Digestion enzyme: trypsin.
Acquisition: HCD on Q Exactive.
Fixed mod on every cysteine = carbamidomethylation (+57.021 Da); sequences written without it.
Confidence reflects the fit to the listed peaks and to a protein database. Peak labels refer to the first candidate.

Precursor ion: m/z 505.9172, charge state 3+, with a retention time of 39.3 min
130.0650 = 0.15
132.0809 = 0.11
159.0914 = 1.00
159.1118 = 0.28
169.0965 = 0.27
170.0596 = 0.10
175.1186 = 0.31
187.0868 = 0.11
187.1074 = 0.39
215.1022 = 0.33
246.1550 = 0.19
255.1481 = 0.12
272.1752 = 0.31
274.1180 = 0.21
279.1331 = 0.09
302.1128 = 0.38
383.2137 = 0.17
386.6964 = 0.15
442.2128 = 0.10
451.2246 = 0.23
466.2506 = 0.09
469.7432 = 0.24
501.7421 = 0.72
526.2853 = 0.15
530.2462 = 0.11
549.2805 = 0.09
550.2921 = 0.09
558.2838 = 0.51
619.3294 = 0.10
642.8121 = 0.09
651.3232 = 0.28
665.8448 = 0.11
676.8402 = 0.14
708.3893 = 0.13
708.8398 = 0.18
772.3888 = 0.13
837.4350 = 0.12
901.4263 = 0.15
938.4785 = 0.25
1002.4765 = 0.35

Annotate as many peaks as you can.
- 159.0914: W immonium
- 501.7421: y7^2
- 558.2838: y8^2
- 187.1074: a2
- 302.1128: int. DW
- 1002.4765: y7
- 215.1022: b2
- 175.1186: y1
- 651.3232: y9^2
- 938.4785: y7-CH4SO
- 469.7432: y7-CH4SO^2
- 274.1180: int. DW-CO
- 246.1550: y2
- 708.8398: y10^2
- 383.2137: y3
- 386.6964: y5^2
- 526.2853: y8-CH4SO^2
- 901.4263: y6
- 676.8402: y10-CH4SO^2
- 772.3888: y5
- 708.3893: y5-CH4SO
- 837.4350: y6-CH4SO
- 530.2462: y4
- 442.2128: y6-H2O^2
- 549.2805: y8-H2O^2
- 466.2506: y4-CH4SO
- 642.8121: y9-NH3^2

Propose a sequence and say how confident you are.
VDWLTEK[GG]M[Oxidation]HAR
Confidence: 99%
Not ruled out: none found

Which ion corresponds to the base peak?
m/z 159.0914 = W immonium; the immonium ion of tryptophan.

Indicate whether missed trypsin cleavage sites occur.
None present.

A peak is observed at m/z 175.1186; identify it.
That's y1 at m/z 175.1186, in other words the last residue (R), charge 1+.